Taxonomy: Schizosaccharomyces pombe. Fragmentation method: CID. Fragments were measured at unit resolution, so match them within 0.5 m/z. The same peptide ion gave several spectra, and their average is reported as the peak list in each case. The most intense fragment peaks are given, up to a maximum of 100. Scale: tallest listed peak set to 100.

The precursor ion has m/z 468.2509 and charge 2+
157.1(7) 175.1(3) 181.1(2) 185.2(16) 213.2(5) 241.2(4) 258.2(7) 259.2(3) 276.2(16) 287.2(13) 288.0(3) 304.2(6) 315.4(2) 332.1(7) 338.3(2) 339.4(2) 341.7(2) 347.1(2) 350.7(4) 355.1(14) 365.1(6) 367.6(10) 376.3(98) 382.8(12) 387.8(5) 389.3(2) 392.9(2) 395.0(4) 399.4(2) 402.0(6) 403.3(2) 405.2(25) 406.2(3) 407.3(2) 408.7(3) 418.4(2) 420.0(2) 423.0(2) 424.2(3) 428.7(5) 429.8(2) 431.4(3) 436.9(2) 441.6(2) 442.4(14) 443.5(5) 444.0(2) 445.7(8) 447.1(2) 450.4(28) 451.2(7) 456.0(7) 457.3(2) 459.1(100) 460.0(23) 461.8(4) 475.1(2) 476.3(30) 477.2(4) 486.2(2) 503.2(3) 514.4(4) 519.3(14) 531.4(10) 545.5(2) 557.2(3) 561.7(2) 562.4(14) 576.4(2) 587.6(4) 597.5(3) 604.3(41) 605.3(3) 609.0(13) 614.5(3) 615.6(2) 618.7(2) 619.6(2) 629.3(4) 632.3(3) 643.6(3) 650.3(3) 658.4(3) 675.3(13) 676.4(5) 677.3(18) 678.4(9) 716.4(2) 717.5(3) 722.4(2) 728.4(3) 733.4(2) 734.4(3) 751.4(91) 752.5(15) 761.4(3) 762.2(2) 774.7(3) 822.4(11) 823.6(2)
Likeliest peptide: LAFQATER [99%]
Monoisotopic mass: 934.4872 Da | Bonds covered: 7 of 7 | Protein match: Probable mitochondrial-processing peptidase subunit alpha (mas2, O94745) | Organism: Schizosaccharomyces pombe | Order not shown by the fragments: none
Explained peaks: 175.1 y1, 185.2 b2, 287.2 y2-NH3, 376.3 y6²⁺, 405.2 y3, 406.2 y3 13C, 459.1 parent-H2O²⁺, 476.3 y4, 477.2 y4 13C, 531.4 b5, 604.3 y5, 605.3 y5 13C, 632.3 b6, 734.4 y6-NH3, 751.4 y6, 752.5 y6 13C, 761.4 b7, 822.4 y7, 823.6 y7 13C